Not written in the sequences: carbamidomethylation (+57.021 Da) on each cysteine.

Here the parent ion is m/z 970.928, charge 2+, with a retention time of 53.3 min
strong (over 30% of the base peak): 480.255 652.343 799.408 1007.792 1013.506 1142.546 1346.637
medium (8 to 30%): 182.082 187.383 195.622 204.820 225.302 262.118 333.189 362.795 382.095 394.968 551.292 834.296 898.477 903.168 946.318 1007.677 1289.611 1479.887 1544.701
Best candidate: GFGADM[Oxidation]GFEDVFTAFTGR (confidence 0.99)
Mods: oxidation on M6 | Molecular formula: C87H121N21O28S | Backbone bonds with an ion: 11 of 17 | Source protein: DnaJ homolog 1, mitochondrial (CTHT_0030270, G0S3Q7) | Organism: Chaetomium thermophilum | Residues the ladder does not order: G1-G3, A4-M6, T16-R18
Labelled peaks:
  333.189 y3 +TGR
  480.255 y4 +F
  551.292 y5 +A
  652.343 y6 +T
  799.408 y7 +F
  898.477 y8 +V
  1013.506 y9 +D
  1142.546 y10 +E
  1289.611 y11 +F
  1346.637 y12 +G
  262.118 b3 +GFG
  1544.701 y14-CH4SO

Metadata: organism=Thermochaetoides thermophila. Conditions of this sample: material: purified mitochondrial complex I. The protease used was trypsin. Spectra were recorded on Orbitrap Fusion Lumos using HCD fragmentation.